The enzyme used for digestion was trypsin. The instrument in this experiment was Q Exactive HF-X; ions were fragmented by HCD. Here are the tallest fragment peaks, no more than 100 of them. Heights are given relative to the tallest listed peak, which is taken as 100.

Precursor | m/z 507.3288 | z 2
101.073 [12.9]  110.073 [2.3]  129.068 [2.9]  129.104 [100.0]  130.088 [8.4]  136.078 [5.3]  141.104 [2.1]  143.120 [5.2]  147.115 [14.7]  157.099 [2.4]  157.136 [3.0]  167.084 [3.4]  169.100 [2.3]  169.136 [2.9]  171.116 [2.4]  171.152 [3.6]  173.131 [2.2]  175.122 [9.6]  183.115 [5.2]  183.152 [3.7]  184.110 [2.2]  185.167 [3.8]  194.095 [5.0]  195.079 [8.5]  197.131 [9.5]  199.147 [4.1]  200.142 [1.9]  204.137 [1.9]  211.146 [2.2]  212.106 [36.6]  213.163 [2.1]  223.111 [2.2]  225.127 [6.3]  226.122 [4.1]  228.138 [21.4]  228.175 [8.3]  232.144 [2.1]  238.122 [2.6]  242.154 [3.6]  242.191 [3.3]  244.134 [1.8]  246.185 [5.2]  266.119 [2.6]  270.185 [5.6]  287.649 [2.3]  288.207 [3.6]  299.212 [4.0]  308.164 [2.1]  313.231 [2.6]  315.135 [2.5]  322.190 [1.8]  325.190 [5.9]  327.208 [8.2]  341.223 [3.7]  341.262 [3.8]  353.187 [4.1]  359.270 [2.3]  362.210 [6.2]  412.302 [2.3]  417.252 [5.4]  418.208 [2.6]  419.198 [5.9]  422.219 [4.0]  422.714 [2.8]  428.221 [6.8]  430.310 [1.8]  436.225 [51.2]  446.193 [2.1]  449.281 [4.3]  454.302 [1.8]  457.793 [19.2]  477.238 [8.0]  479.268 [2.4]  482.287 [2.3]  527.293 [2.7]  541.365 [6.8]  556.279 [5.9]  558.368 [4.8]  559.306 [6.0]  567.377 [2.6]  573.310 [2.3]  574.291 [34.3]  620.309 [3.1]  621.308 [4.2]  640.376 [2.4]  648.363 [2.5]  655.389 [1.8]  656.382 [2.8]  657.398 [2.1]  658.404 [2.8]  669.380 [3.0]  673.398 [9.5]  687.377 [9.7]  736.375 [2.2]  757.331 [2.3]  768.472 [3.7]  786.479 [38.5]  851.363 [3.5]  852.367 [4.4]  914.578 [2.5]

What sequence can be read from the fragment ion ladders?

Neutral precursor mass: 1012.643 Da, from m/z 507.3288 at charge 2+.

Take water plus a proton (19.018) as the start and read the y series from the C-terminus:
y1 147.115: +128.097 = K
y2 246.185: +99.070 = V
y3 359.270: +113.085 = L/I
y4 430.310: +71.040 = A
y5 558.368: +128.058 = Q
y6 673.398: +115.030 = D
y7 786.479: +113.081 = L/I
y8 914.578: +128.099 = K
MH+ minus the last y ion: 99.07 = V

From a start of one proton (1.007), the b ions read from the N-terminal end:
b2 228.175: +227.168 = maybe K + V; order not shown
b3 341.262: +113.087 = L/I
b? 655.389: +314.127 = maybe Q + W; order not shown
b? 768.472: +113.083 = L/I
Difference between MH+ less water and the last b ion: 227.17 = maybe K + V; order not shown

Answer: the peptide is VKLDQALVK, with calculated mass 1012.628 Da. The ladders do not distinguish L from I.

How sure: confident, 99%
Peak assignments: 101.073 immonium Q, 129.104 y1-H2O, 130.088 y1-NH3, 147.115 y1, 211.146 b2-NH3, 228.175 b2, 246.185 y2, 341.262 b3, 359.270 y3, 430.310 y4, 449.281 y8-NH3++, 457.793 y8++, 558.368 y5, 655.389 b6, 673.398 y6, 768.472 b7, 786.479 y7, 914.578 y8